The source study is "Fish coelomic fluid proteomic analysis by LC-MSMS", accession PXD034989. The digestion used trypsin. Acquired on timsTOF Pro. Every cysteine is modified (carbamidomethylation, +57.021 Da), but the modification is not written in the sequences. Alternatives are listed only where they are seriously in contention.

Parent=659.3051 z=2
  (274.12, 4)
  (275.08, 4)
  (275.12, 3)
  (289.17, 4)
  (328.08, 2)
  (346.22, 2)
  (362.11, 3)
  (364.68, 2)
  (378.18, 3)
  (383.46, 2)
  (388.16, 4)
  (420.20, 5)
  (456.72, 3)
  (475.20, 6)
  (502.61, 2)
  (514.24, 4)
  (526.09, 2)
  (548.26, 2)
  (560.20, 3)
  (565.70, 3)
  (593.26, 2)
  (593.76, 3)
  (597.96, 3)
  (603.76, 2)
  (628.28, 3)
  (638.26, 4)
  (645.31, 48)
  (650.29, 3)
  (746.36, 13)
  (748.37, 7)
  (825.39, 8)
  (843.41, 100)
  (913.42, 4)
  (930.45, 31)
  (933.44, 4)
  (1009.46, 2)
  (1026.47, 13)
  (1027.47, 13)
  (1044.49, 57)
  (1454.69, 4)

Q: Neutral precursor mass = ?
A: Using (m/z − 1.00728) × 2, the mass is 1316.596 Da.

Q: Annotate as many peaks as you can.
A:
289.17: y3 +GGR
420.20: y4 +M
548.26: y5 +Q
645.31: y6 +P
746.36: y7 +T
843.41: y8 +P
930.45: y9 +S
1044.49: y10 +N
274.12: b2 +LC
388.16: b3 +N
475.20: b4 +S
628.28: y6-NH3
364.68: y7-H2O++
825.39: y8-H2O
913.42: y9-NH3
456.72: y9-H2O++
1026.47: y10-H2O
1027.47: y10-NH3
514.24: y10-NH3++
593.76: y11-H2O++
650.29: prec-H2O++

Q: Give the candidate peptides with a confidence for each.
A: LCNSPTPQMGGR - high

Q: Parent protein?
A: Thrombospondin-1 (LOC113117769, A0A6P6RAJ9, Carassius auratus), residues 465 to 476; it is shared, with other genes numbering 17.

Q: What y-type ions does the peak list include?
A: y3, y4, y5, y6, y7, y8, y9 and y10.